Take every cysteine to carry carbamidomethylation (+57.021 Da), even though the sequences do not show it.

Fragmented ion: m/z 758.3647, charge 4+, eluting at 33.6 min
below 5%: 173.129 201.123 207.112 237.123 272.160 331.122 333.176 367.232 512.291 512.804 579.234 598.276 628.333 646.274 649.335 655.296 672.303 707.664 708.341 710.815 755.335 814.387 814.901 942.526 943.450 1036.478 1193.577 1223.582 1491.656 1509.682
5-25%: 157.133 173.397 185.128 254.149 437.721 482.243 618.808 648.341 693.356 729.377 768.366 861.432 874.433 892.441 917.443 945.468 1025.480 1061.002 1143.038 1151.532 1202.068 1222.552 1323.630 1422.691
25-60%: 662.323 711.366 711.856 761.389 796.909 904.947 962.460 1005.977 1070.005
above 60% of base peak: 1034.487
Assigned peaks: 333.176: y3, 648.341: y6, 917.443: y9, 618.808: y11++, 1323.630: y12, 662.323: y12++, 1422.691: y13, 711.856: y13++, 761.389: y14++, 796.909: y15++, 861.432: y16++, 904.947: y17++, 962.460: y18++, 1005.977: y19++, 1034.487: y20++, 1070.005: y21++, 1151.532: y22++, 1202.068: y23++, 185.128: b2, 272.160: b3, 628.333: b7, 729.377: b8, 892.441: b9, 1222.552: b13, 1509.682: b16, 1025.480: y20-H2O++, 1061.002: y21-H2O++, 1143.038: y22-NH3++, 254.149: b3-H2O, 367.232: b4-H2O, 711.366: b8-H2O, 874.433: b9-H2O, 945.468: b10-H2O, 1491.656: b16-H2O, 157.133: a2, 173.129: int(SI-CO), 201.123: int(SI), 331.122: int(AGSD)
Sequence: IASIGN[+0.9840]ATYAGSDSEAVVSYRPGDLAMGEK, probability 95%
Explained intensity: 85%
Bonds covered: 18 of 29
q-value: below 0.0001
Protein match: Putative transcriptional regulator YvhJ (yvhJ, A0A0D8FXJ1)
Protein positions: 408-437
Protein's organism: Ferrimicrobium acidiphilum
Stretches of unproven order: I1-A2, I4-A7, Y20-R21, P22-D24, L25-M27, G28-K30

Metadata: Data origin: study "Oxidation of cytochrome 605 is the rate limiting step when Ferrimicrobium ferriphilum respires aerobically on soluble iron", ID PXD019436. Taxon: Ferrimicrobium acidiphilum DSM 19497. Sample details: run type: fraction series; strain: DSM 19497; material: cells; fraction: basic reverse phase fraction 09. The protease used was trypsin. Fragmentation: HCD; instrument: Orbitrap Fusion.